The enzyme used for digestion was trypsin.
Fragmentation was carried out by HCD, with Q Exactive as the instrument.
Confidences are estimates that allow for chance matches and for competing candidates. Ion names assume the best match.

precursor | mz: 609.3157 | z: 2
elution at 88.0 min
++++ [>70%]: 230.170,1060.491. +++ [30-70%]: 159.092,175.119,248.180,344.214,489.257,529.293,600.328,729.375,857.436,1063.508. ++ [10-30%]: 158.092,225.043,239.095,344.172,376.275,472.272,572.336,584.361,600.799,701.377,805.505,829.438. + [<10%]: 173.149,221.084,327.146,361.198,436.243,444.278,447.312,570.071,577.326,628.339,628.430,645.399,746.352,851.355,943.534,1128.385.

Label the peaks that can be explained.
y(1) at 175.119, y(2) at 361.198, y(3) at 489.257, y(6) at 746.352, b(1) at 344.214, b(2) at 472.272, b(3) at 529.293, b(4) at 600.328, b(5) at 729.375, b(6) at 857.436, y(1)-NH3 at 158.092, y(2)-NH3 at 344.172, a(2) at 444.278, a(4) at 572.336, a(5) at 701.377, a(6) at 829.438, parent-NH3++ at 600.799, Imm-W at 159.092, tag ion at 230.170

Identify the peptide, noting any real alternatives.
(+229.16)-NQGAEQWR
P(correct): 0.99